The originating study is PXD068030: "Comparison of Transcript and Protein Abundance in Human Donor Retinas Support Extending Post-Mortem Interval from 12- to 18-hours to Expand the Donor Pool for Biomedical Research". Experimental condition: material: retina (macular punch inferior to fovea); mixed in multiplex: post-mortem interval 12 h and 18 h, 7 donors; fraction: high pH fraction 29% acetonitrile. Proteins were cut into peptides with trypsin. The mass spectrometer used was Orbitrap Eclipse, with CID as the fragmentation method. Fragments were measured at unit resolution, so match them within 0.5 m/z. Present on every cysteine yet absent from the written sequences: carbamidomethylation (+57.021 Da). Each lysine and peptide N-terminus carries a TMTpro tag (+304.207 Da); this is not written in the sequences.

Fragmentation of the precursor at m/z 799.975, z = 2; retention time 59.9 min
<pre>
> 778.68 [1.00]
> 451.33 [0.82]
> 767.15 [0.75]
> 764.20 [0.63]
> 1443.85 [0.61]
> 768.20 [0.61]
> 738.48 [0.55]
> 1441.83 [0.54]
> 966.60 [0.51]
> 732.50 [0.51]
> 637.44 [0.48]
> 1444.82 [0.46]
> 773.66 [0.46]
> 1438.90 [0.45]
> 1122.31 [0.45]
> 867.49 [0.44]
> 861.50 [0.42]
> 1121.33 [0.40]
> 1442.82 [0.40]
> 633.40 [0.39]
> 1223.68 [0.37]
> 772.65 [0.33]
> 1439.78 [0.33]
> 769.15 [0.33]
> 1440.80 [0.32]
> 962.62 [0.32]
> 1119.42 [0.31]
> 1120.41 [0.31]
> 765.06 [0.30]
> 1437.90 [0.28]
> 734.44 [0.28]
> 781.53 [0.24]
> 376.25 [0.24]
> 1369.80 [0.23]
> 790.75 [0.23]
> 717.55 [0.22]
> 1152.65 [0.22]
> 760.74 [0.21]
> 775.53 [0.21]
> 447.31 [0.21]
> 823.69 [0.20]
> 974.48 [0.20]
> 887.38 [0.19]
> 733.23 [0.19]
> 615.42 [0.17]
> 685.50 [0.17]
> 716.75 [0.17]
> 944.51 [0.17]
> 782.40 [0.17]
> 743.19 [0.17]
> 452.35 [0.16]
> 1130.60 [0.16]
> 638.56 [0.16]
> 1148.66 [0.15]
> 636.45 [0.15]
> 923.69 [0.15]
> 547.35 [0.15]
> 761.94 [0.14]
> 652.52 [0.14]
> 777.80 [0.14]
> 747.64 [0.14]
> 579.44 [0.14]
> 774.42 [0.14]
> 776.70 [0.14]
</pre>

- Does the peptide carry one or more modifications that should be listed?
  No reportable modification.

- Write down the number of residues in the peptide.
  9 residues.

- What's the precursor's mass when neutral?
  1597.935 Da, found by subtracting 1.00728 from the m/z and multiplying the difference by 2.

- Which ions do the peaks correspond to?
  y1 = 451.33 | y2 = 637.44 | y3 = 738.48 | y4 = 867.49 | y5 = 966.60 | y7 = 1152.65 | y8 = 1223.68 | b1 = 376.25 | b2 = 447.31 | b4 = 633.40 | b5 = 732.50 | b6 = 861.50 | b7 = 962.62 | b8 = 1148.66 | b4-H2O = 615.42 | b7-H2O = 944.51 | b8-H2O = 1130.60 | y1 13C = 452.35 | y2 13C = 638.56

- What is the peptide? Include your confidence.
  AASVVETWK
Match confidence: 99%

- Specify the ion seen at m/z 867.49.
  Ion: y4. m/z: 867.49. Corresponds to the last 4 residues (ETWK), charge 1+.